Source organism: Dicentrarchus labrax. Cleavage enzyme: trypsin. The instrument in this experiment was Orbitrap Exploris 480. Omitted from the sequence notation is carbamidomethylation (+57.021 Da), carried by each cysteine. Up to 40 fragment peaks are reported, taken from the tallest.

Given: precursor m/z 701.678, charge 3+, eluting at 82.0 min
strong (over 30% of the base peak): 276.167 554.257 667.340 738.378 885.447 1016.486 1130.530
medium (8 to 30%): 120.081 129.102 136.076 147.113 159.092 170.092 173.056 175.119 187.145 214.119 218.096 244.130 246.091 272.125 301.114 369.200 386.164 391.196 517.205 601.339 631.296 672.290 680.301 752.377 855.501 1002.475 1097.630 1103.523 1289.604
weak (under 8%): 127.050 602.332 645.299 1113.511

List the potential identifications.
1. GDQLSVTLWTGNSIFDHGR [near certain, 99%]

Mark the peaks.
120.081  F immonium
159.092  W immonium
173.056  b2
175.119  y1
301.114  b3
369.200  y3
631.296  y5
752.377  y13++
1002.475  y9
1103.523  y10
1289.604  y11

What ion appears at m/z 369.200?
Identity of m/z 369.200: y3 - the last 3 residues (HGR), charge 1+.

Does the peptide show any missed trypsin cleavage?
No site was missed.

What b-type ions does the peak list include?
b2 and b3.